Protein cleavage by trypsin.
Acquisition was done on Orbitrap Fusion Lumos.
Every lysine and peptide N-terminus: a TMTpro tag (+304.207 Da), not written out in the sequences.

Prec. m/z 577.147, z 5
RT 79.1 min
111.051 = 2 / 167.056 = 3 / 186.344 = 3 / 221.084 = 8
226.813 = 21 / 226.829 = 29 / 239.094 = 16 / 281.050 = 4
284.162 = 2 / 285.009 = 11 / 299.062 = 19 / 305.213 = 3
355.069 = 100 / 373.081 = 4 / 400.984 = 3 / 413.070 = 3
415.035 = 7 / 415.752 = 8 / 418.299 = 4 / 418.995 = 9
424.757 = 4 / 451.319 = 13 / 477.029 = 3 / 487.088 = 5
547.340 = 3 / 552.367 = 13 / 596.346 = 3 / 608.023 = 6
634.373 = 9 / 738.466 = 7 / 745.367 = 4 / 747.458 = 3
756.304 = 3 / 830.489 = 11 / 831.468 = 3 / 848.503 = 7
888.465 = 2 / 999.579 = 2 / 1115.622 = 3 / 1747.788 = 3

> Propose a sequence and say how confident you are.
LESITVLPADDKGPVSVTK (0.99)

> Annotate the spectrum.
y1+ at 451.32, y2+ at 552.37, b5-H2O+ at 830.49, b3+ at 634.37, y4+ at 738.47, b5+ at 848.50, y12+++ at 608.02, b1+ at 418.30, b4+ at 747.46, b2+ at 547.34, whole tag at 305.21, PVS internal at 284.16

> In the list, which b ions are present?
b1, b2, b3, b4 and b5.